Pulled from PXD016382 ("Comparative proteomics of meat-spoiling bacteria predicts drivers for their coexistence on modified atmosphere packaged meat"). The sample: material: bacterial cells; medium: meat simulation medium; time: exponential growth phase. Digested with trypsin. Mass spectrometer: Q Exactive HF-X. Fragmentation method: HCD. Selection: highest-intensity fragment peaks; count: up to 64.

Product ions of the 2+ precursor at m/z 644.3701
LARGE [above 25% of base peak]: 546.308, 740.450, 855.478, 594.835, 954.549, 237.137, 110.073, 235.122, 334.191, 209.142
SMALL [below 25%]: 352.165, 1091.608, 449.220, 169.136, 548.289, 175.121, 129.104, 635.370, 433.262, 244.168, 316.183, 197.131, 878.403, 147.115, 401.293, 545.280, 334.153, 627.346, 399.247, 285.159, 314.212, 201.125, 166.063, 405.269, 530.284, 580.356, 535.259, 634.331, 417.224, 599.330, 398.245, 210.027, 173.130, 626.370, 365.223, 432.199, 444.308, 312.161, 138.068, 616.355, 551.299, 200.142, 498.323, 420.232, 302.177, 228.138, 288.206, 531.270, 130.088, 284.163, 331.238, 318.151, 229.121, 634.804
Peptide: VPHVDPILNQR
ID confidence: secure
Mods: none; Chemical formula: C57H94N18O16; Precursor mass error: +12.5 ppm; Matched intensity: 79%; Bonds covered: 7 of 10; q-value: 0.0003; Observed mass: 1286.726 Da; Residues whose order the peaks leave open: P6-L8, N9-Q10
Fragment ions: 110.07 = Imm-H, 169.14 = a2, 175.12 = y1, 197.13 = b2, 200.14 = internal LN-CO, 209.14 = internal HV-CO, 228.14 = internal LN, 235.12 = internal PH, 237.14 = internal HV, 312.16 = internal VDP, 316.18 = b3-H2O, 334.19 = b3, 352.17 = internal HVD, 405.27 = a4, 417.22 = y3, 433.26 = b4, 449.22 = internal PHVD, 546.31 = y9 2+, 548.29 = b5, 594.84 = y10 2+, 626.37 = y5-NH3, 635.37 = prec-H2O 2+, 740.45 = y6, 855.48 = y7, 954.55 = y8, 1091.61 = y9